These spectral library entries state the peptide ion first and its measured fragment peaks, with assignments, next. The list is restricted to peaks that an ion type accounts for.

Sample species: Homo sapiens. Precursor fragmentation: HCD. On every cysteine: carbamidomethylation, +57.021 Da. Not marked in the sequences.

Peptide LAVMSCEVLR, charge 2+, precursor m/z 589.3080
104.053 = 9 imm M
133.043 = 4 imm C(cam)
143.118 = 9 AV-CO internal
157.133 = 53 a2
158.092 = 13 y1-NH3
171.113 = 5 AV internal
175.119 = 44 y1
185.128 = 81 b2
203.121 = 21 VM-CO internal
231.116 = 6 VM internal
248.070 = 6 SC internal
271.177 = 7 y2-NH3
284.197 = 17 b3
288.203 = 8 y2
377.113 = 10 SCE internal
387.271 = 9 y3
389.147 = 5 CEV internal
476.179 = 5 SCEV internal
516.313 = 10 y4
676.344 = 20 y5
763.377 = 96 y6
894.417 = 100 y7
993.484 = 43 y8
1064.520 = 20 y9
Match probability: 99%

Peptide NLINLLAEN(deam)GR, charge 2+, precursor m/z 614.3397
112.087 = 1 imm R-NH3
158.092 = 3 y1-NH3
175.119 = 7 y1
199.180 = 5 LI-CO internal
200.139 = 100 a2
211.107 = 2 b2-NH3
215.113 = 3 y2-NH3
227.175 = 3 LI internal
228.134 = 51 b2
232.140 = 80 y2
313.222 = 2 a3
323.207 = 5 b3-H2O
324.191 = 4 b3-NH3
329.156 = 6 y3-H2O
330.141 = 6 y3-NH3
341.218 = 27 b3
347.167 = 23 y3
412.255 = 2 NLLA internal
438.234 = 2 b4-NH3
454.301 = 1 LINL internal
455.261 = 3 b4
458.199 = 1 y4-H2O
459.183 = 2 y4-NH3
476.209 = 6 y4
530.219 = 2 y5-NH3
547.246 = 19 y5
551.319 = 1 b5-NH3
568.345 = 2 b5
660.330 = 23 y6
773.414 = 13 y7
870.432 = 5 y8-NH3
887.457 = 34 y8
983.515 = 2 y9-NH3
1000.540 = 18 y9
Match probability: 99%

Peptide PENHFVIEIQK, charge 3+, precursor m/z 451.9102
110.072 = 15 imm H
120.081 = 100 imm F
129.102 = 36 y1-H2O
130.086 = 18 y1-NH3
147.113 = 26 y1
185.165 = 7 VI-CO internal
199.108 = 10 a2
213.160 = 7 VI internal
215.138 = 9 IE-CO internal
224.114 = 7 NH-CO internal
227.102 = 7 b2
239.606 = 20 b4++
242.150 = 14 IQ internal
243.134 = 20 IE internal
252.109 = 7 NH internal
257.161 = 17 y2-H2O
258.144 = 21 y2-NH3
275.171 = 18 y2
313.140 = 43 b5++
341.145 = 13 b3
342.202 = 11 VIE internal
356.217 = 5 IEI internal
362.675 = 23 b6++
381.153 = 7 ENH internal
388.255 = 25 y3
419.216 = 10 b7++
450.209 = 35 a4
461.177 = 8 b4-NH3
478.205 = 71 b4
483.736 = 14 b8++
499.286 = 7 y4-H2O
517.299 = 27 y4
528.219 = 6 ENHF internal
564.316 = 6 y9++
597.278 = 9 a5
608.245 = 5 b5-NH3
619.833 = 8 y10-H2O++
620.326 = 5 y10-NH3++
625.272 = 35 b5
628.838 = 6 y10++
630.382 = 59 y5
724.341 = 35 b6
729.451 = 29 y6
837.426 = 10 b7
876.517 = 11 y7
966.471 = 26 b8
Match probability: 99%

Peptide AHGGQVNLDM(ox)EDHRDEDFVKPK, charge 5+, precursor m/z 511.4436
110.072 = 7 imm H
129.103 = 38 y1-H2O
147.113 = 10 y1
209.104 = 40 b2
226.155 = 21 y2-H2O
244.166 = 45 y2
266.125 = 6 b3
305.135 = 6 b4-H2O
323.146 = 11 b4
372.262 = 8 y3
380.167 = 7 HGGQ internal
423.210 = 9 a5
424.222 = 12 y10+++
451.205 = 100 b5
533.252 = 12 b6-NH3
550.275 = 27 b6
554.590 = 17 y13+++
592.934 = 27 y14+++
618.399 = 9 y5
630.628 = 23 y15+++
630.963 = 30 y15+++ iso1
635.831 = 18 y10++
636.333 = 21 y10++ iso1
664.315 = 18 b7
668.645 = 13 y16+++
668.977 = 23 y16+++ iso1
693.345 = 9 y11++
757.870 = 9 y12++
777.406 = 10 b8
856.902 = 7 y14-CH4SO++
888.898 = 9 y14++
889.399 = 16 y14++ iso1
Match probability: 99%

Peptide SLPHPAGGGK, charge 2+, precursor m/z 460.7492
110.072 = 3 imm H
129.103 = 3 y1-H2O
130.086 = 1 y1-NH3
147.113 = 2 y1
173.129 = 48 a2
201.124 = 9 b2
207.124 = 9 PH-CO internal
235.119 = 50 PH internal
261.156 = 1 y3
283.140 = 2 PAGG internal
298.176 = 1 b3
312.167 = 12 y7++
318.177 = 5 y4
340.162 = 2 PAGGG internal
360.693 = 68 y8++
389.214 = 4 y5
407.239 = 1 a4
417.235 = 2 y9++
435.236 = 3 b4
486.268 = 100 y6
623.326 = 8 y7
720.379 = 41 y8
774.389 = 1 b9
Match probability: 99%

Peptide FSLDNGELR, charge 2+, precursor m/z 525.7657
120.081 = 100 imm F
175.119 = 8 y1
207.113 = 43 a2
217.097 = 6 b2-H2O
235.107 = 32 b2
288.203 = 21 y2
474.264 = 11 y4
571.285 = 7 y5-NH3
588.308 = 71 y5
686.307 = 7 y6-NH3
703.340 = 79 y6
816.423 = 59 y7
885.438 = 8 y8-H2O
903.452 = 70 y8
Match probability: 99%